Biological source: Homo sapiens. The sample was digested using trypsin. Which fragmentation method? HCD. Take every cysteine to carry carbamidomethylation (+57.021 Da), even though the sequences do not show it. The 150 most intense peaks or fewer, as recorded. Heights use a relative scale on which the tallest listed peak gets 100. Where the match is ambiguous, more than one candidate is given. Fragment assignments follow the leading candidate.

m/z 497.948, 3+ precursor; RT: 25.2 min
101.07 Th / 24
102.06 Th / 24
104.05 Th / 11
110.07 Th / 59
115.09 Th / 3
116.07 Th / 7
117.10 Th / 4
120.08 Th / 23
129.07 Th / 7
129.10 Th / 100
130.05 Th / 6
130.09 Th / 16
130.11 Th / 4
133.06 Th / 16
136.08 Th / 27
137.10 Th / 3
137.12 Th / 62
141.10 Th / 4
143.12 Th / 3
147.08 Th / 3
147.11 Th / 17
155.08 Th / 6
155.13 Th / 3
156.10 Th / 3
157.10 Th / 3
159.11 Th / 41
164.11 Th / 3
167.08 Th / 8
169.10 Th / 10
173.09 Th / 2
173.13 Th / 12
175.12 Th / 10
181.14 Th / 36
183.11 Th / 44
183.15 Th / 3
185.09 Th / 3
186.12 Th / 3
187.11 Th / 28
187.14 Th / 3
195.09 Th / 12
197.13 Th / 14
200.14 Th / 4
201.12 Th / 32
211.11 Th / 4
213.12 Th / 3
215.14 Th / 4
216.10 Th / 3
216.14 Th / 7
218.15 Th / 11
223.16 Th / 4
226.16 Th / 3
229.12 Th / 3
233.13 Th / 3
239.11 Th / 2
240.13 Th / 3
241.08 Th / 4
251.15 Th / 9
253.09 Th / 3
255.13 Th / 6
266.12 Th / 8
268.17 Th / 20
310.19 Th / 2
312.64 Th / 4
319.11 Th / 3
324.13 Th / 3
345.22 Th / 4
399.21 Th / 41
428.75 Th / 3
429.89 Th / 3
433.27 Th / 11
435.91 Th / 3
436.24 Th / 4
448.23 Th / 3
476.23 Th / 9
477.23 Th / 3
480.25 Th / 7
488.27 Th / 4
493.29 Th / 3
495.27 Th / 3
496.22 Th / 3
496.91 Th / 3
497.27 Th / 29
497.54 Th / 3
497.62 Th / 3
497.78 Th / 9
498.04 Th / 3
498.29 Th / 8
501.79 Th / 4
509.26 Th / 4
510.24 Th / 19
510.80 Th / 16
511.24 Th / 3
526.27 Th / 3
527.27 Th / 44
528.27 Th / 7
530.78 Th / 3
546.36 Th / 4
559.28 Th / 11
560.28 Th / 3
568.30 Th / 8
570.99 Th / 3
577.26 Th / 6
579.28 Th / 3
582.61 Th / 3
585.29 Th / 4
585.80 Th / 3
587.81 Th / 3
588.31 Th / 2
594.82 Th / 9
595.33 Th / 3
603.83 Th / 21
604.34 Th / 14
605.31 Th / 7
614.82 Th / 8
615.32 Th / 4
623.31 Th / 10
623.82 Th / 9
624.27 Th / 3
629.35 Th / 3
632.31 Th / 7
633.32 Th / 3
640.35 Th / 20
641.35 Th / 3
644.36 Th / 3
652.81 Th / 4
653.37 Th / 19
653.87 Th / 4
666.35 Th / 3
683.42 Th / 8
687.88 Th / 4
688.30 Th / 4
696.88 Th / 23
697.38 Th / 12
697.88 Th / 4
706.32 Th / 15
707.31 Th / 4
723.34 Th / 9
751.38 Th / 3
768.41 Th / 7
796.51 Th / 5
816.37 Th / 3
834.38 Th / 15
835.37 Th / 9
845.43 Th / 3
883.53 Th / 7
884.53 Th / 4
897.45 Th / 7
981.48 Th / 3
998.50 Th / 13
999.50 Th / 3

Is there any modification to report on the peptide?
No, nothing to report.

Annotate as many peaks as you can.
y(1) +K 147.11; y(2) +A 218.15; y(4) +SK 433.27; y(5) +L 546.36; y(6) +H 683.42; y(7) +L 796.51; y(8) +S 883.53; y(9)++ +H 510.80; y(11)++ +AD 603.83; y(12)++ +V 653.37; y(13)++ +S 696.88; b(2) +VS 187.11; y(1)-H2O 129.10; y(1)-NH3 130.09; y(2)-H2O 200.14; y(2)-NH3 201.12; y(9)-H2O++ 501.79; y(11)-H2O++ 594.82; y(12)-H2O++ 644.36; y(13)-H2O++ 687.88; b(2)-H2O 169.10; a(2) 159.11; int. ADH 324.13; imm H 110.07; y(1)-H2O 13C 130.11; y(11)-H2O++ 13C 595.33; y(11)++ 13C 604.34; y(12)++ 13C 653.87; y(13)++ 13C 697.38; y(13)++ 13C2 697.88; y(8) 13C 884.53

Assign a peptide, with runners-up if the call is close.
VSVADHSLHLSKAK, almost certain

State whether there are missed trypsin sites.
missed=1; after K12.

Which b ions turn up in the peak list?
b2.